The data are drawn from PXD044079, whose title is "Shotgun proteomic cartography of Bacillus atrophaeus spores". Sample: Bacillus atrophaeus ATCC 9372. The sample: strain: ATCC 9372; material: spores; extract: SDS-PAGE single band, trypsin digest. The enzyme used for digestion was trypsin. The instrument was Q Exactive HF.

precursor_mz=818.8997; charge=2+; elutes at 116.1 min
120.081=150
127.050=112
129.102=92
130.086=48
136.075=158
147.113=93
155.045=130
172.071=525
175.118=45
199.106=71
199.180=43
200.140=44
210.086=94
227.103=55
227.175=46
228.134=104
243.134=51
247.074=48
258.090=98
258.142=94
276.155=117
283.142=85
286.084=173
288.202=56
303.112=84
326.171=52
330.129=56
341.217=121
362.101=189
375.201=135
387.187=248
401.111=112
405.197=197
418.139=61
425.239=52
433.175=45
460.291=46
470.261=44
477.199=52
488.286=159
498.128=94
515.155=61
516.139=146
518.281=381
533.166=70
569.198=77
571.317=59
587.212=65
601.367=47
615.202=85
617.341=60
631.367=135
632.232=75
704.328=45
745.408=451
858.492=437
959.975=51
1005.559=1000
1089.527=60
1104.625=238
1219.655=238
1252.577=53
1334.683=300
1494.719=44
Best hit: GNMDDVFINIIEEK
P(correct): 0.99
Monoisotopic mass: 1635.7814 Da
Intensity explained: 81%
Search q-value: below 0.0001
Protein: Nod factor export ATP-binding protein I (BATR1942_00940, A0ABM5LTR4)
Location: 293-306
Organism: Bacillus atrophaeus
Residues whose order the peaks leave open: G1-N2
Peak identities:
120.081=150 <imm. F>
127.050=112 <?>
129.102=92 <y1-H2O>
130.086=48 <y1-NH3>
136.075=158 <?>
147.113=93 <y1>
155.045=130 <b2-NH3>
172.071=525 <b2>
175.118=45 <?>
199.106=71 <?>
199.180=43 <internal-II-CO>
200.140=44 <internal-IN-CO>
210.086=94 <?>
227.103=55 <?>
227.175=46 <internal-II>
228.134=104 <internal-IN>
243.134=51 <internal-IE>
247.074=48 <internal-MD>
258.090=98 <?>
258.142=94 <y2-H2O>
276.155=117 <y2>
283.142=85 <?>
286.084=173 <b3-NH3>
288.202=56 <?>
303.112=84 <b3>
326.171=52 <?>
330.129=56 <internal-DDV>
341.217=121 <internal-INI>
362.101=189 <internal-MDD>
375.201=135 <internal-FIN>
387.187=248 <y3-H2O>
401.111=112 <b4-NH3>
405.197=197 <y3>
418.139=61 <b4>
425.239=52 <?>
433.175=45 <?>
460.291=46 <?>
470.261=44 <internal-NIIE>
477.199=52 <internal-DDVF>
488.286=159 <internal-FINI>
498.128=94 <?>
515.155=61 <b5-H2O>
516.139=146 <b5-NH3>
518.281=381 <y4>
533.166=70 <b5>
569.198=77 <?>
571.317=59 <?>
587.212=65 <?>
601.367=47 <?>
615.202=85 <b6-NH3>
617.341=60 <?>
631.367=135 <y5>
632.232=75 <b6>
704.328=45 <?>
745.408=451 <y6>
858.492=437 <y7>
959.975=51 <?>
1005.559=1000 <y8>
1089.527=60 <?>
1104.625=238 <y9>
1219.655=238 <y10>
1252.577=53 <?>
1334.683=300 <y11>
1494.719=44 <?>